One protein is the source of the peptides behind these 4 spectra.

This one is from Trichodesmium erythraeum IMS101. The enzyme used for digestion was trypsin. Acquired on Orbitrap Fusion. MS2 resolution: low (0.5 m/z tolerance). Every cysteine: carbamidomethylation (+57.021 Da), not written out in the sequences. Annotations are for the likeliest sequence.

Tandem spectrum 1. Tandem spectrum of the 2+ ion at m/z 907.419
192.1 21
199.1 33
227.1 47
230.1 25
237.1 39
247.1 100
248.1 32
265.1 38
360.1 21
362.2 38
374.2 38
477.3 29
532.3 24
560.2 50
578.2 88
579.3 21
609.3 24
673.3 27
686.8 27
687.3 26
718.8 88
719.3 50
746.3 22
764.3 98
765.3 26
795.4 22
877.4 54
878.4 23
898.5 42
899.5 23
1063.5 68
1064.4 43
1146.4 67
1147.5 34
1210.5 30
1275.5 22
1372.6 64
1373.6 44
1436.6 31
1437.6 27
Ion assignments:
248.1	y2 +TK
362.2	y3 +N
477.3	y4 +D
578.2	y5 +T
764.3	y6 +W
877.4	y7 +L
1063.5	y9 +GE
532.3	y9^2
1210.5	y10 +M[Oxidation]
1436.6	y12 +PE
718.8	y12^2
265.1	b2 +YT
230.1	y2-H2O
560.2	y5-H2O
746.3	y6-H2O
247.1	b2-H2O
360.1	b3-H2O
237.1	a2
898.5	parent-H2O^2
579.3	y5 isotope
765.3	y6 isotope
878.4	y7 isotope
1064.4	y9 isotope
1437.6	y12 isotope
Peptide: YTLPEM[Oxidation]GELWTDNTK, probability 99%

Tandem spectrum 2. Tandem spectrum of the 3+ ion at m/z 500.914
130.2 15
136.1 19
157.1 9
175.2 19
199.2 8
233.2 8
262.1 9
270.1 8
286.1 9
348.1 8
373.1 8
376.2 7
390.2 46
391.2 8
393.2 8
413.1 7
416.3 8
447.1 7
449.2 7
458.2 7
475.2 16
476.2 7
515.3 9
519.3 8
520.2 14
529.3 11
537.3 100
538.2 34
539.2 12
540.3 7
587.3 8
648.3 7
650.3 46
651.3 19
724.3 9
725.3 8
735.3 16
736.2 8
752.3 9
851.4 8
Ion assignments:
175.2	y1 +R
390.2	y3 +SQ
537.3	y4 +F
650.3	y5 +I
262.1	b2 +NM[Oxidation]
376.2	b3 +N
475.2	b4 +V
752.3	b7 +YGG
851.4	b8 +V
157.1	y1-H2O
286.1	y2-NH3
373.1	y3-NH3
519.3	y4-H2O
520.2	y4-NH3
458.2	b4-NH3
735.3	b7-NH3
136.1	imm Y
391.2	y3 isotope
476.2	b4 isotope
538.2	y4 isotope
651.3	y5 isotope
736.2	b7-NH3 isotope
Peptide: NM[Oxidation]NVYGGVIFSQR, probability 99%

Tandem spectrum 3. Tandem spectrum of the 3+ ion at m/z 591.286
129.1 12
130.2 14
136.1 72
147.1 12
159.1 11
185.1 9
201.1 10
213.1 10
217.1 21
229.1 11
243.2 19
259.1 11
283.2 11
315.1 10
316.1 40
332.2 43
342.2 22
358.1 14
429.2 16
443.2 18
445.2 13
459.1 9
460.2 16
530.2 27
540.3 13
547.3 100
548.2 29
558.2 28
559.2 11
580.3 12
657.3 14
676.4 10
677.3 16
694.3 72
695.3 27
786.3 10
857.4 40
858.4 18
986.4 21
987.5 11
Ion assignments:
147.1	y1 +K
332.2	y3 +GQ
460.2	y4 +Q
547.3	y5 +S
694.3	y6 +F
857.4	y7 +Y
986.4	y8 +E
217.1	b2 +TD
316.1	b3 +V
657.3	b6 +LEV
786.3	b7 +E
315.1	y3-NH3
443.2	y4-NH3
676.4	y6-H2O
677.3	y6-NH3
429.2	b4 or y7^2
558.2	b5 or y9^2
136.1	imm Y
548.2	y5 isotope
695.3	y6 isotope
858.4	y7 isotope
987.5	y8 isotope
Peptide: TDVLEVEEYFSQGQK, probability 99%

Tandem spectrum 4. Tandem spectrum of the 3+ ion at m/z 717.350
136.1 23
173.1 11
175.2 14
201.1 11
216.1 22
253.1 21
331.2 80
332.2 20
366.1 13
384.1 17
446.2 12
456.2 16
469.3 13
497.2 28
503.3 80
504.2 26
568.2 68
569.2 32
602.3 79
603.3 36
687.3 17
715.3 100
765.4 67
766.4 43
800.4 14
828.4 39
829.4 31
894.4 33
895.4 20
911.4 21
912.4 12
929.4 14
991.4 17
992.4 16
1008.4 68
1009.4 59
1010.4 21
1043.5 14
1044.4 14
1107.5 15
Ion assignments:
175.2	y1 +R
331.2	y3 +VG
446.2	y4 +D
503.3	y5 +G
602.3	y6 +V
765.4	y7 +Y
894.4	y8 +E
1008.4	y9 +N
1107.5	y10 +V
253.1	b2 +HD
384.1	b3 +M
497.2	b4 +I
568.2	b5 +A
715.3	b6 +F
828.4	b7 +L
929.4	b8 +T
1043.5	b9 +N
991.4	y9-NH3
366.1	b3-H2O
911.4	b8-H2O
687.3	a6
800.4	a7
136.1	imm Y
504.2	y5 isotope
569.2	b5 isotope
603.3	y6 isotope
766.4	y7 isotope
895.4	y8 isotope
912.4	b8-H2O isotope
Peptide: HDMIAFLTNVNEYVGDVGR, probability 99%

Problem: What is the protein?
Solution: Adenylosuccinate lyase (Tery_4169, Q10X49).

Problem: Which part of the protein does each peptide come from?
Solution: YTLPEMGELWTDNTK (5-19), HDMIAFLTNVNEYVGDVGR (68-86), TDVLEVEEYFSQGQK (246-260), NMNVYGGVIFSQR (344-356).

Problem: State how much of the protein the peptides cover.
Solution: 62 of 431 residues covered (14%).